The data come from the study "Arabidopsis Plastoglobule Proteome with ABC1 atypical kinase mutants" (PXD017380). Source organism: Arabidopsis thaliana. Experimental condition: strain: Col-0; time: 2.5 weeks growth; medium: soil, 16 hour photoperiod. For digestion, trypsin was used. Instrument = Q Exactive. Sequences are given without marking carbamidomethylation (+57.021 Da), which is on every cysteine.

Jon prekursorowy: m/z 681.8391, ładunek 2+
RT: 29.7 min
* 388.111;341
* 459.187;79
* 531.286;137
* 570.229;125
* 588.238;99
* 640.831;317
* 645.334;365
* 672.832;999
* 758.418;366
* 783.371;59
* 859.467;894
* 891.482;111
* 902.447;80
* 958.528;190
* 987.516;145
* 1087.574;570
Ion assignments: y5 at 531.286; y6 at 645.334; y7 at 758.418; y8 at 859.467; y9 at 958.528; y10 at 1087.574; b3-NH3 at 388.111; b5-NH3 at 588.238; parent-H2O²⁺ at 672.832
Candidates: {"QM[+15.9949]EVTINGIGER": "99%"}
Modified residues: oxidation on M2
Molecular formula: C55H95N17O21S
Monoisotopic mass: 1361.6609 Da
Precursor error: +2.0 ppm
Share of listed intensity explained: 81%
Bond coverage: 6 of 11
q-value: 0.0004
Order not shown by the fragments: Q1-M2, G8-R12